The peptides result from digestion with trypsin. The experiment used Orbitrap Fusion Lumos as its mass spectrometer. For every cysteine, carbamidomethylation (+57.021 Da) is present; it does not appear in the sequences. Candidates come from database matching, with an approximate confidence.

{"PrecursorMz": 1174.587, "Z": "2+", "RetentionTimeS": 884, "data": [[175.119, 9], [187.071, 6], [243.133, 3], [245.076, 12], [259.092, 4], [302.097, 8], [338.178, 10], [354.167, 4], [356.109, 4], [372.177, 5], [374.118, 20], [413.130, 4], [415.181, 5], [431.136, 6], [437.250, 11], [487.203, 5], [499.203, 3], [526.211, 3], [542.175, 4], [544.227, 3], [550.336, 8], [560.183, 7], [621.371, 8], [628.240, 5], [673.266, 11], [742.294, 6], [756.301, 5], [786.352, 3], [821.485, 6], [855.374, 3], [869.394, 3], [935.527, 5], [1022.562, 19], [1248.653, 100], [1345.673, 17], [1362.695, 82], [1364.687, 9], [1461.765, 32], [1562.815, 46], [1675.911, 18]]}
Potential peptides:
1) GEDEELLTVNPESNSLALVYR (prob. 99%)
Modifications: none | Molecular formula: C101H162N26O38 | Theoretical neutral mass: 2347.1543 Da | Intensity explained: 92% | Cleavages seen: 17 of 20 | Precursor neutral mass: 2347.159 Da
Identified fragments:
y1	175.119
y2	338.178
y3	437.250
y4	550.336
y5	621.371
y7	821.485
y8	935.527
y9	1022.562
y11	1248.653
y12	1362.695
y13	1461.765
y14	1562.815
y15	1675.911
b2	187.071
b3	302.097
b4	431.136
b5	560.183
b6	673.266
b7	786.352
y12-17	1345.673
b4-18	413.130
b5-18	542.175
b8-18	869.394
internal EL	243.133
internal ED	245.076
internal EE	259.092
internal EEL-18	354.167
internal EDE-18	356.109
internal EEL	372.177
internal EDE	374.118
internal DEEL	487.203